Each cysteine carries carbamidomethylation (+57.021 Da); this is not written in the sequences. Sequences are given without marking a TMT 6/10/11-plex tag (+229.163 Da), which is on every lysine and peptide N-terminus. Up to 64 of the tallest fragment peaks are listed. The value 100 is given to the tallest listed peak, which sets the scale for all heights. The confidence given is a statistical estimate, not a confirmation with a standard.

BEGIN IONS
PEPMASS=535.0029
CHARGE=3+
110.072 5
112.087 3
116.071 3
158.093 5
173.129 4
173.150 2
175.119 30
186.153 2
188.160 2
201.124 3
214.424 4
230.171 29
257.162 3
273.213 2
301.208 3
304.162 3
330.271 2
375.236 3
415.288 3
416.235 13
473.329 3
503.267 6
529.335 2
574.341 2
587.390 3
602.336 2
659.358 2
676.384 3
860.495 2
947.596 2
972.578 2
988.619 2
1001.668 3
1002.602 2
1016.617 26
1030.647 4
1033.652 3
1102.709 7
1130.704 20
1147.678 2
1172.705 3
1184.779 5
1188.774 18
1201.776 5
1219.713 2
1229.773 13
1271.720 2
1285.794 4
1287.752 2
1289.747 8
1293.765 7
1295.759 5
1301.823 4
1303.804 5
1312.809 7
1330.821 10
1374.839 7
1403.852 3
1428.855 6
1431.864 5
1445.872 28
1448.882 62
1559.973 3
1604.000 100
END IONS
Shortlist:
1) ADSVGKLVTVR (99%)
Mods: only the fixed ones; Formula: C65[13C]8H129N17[15N]2O20; Theoretical neutral mass: 1601.9870 Da; Precursor error: -0.1 ppm; Share of listed intensity explained: 26%; Cleavages seen: 8 of 10; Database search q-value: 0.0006; From protein: DNA replication licensing factor MCM7 (MCM7, P33993); Location: 154-164; Organism: Homo sapiens; Observed mass: 1601.987 Da
Fragment assignments:
175.119: y1
230.171: tag ion
1016.617: b6
416.235: b2
503.267: b3
158.093: y1-NH3
1001.668: y7
301.208: b1
112.087: imm R-NH3
257.162: y2-NH3
587.390: y5
375.236: y3
273.213: a1
574.341: a4
602.336: b4
988.619: a6
659.358: b5

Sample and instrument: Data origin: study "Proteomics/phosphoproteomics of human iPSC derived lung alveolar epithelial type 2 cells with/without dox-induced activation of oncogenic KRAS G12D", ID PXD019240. The origin of the sample is Homo sapiens. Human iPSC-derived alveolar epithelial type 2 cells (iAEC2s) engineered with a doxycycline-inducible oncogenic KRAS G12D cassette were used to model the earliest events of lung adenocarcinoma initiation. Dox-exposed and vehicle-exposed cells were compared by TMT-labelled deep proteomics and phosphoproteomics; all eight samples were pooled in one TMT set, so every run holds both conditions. Recorded for this sample: strain: iPSC line with NKX2-1 GFP and SFTPC tdTomato reporters; material: iPSC-derived alveolar epithelial type 2 cells; genotype: doxycycline-inducible KRAS G12D in AAVS1; extract: whole proteome; tmt mix: doxycycline vs vehicle. For digestion, trypsin was used. MS used: Q Exactive HF-X. Peaks come from MaxQuant's processed lists, in which most multiply charged fragments are given as 1+.